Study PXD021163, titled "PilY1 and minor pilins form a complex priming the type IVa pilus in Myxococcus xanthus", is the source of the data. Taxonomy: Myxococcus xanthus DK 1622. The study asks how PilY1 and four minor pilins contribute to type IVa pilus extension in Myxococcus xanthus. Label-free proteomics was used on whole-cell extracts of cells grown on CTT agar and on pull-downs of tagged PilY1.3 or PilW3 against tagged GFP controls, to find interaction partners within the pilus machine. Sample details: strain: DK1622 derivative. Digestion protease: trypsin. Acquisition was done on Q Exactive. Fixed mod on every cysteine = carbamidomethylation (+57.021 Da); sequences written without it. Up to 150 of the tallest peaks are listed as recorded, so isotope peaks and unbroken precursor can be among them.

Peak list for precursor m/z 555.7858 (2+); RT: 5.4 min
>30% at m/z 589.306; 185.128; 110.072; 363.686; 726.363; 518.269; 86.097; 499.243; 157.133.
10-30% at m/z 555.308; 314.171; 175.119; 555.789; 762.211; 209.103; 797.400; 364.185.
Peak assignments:
175.119 y(1)
518.269 y(5)
589.306 y(6)
726.363 y(7)
363.686 y(7)^2
797.400 y(8)
499.243 y(10)^2
185.128 b(2)
314.171 b(3)
157.133 a(2)
555.789 p^2
209.103 internal-AH
86.097 imm L/I
110.072 imm H
364.185 y(7)^2 M+1
Likeliest peptide: LAEAHASAGQR
Match confidence: 99%
Molecular formula: C45H75N17O16 | Theoretical neutral mass: 1109.5578 Da | Error: -0.6 ppm | Explained intensity: 93% | Cleavages seen: 7 of 10 | Observed mass: 1109.557 Da | Residues the ladder does not order: S7-Q10